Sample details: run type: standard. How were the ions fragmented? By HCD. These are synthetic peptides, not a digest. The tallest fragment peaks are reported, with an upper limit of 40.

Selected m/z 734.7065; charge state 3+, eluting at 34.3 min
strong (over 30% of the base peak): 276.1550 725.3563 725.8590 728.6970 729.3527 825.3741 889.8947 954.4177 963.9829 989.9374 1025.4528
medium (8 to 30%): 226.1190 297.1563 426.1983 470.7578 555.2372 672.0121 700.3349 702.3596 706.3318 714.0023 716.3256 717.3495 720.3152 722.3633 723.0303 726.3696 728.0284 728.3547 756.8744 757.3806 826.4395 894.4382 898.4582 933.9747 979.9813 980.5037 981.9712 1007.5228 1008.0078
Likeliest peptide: STFAGSPERESIHILSVDEK (confidence 0.90)
Formula: C95H152N26O34 | Monoisotopic mass: 2201.0964 Da | Precursor mass error: +0.6 ppm | Neutral mass: 2201.098 Da | Residues whose order the peaks leave open: S1-T2, G5-S6, P7-I12, L15-D18, E19-K20
Annotation: [(276.16, "y2"), (470.76, "y8++"), (826.44, "y14++"), (898.46, "y16++"), (933.97, "y17++"), (1007.52, "y18++"), (672.01, "y18+++"), (700.33, "b13++"), (756.87, "b14++"), (963.98, "b18++"), (728.70, "prec-H2O+++"), (757.38, "b14++ 13C")]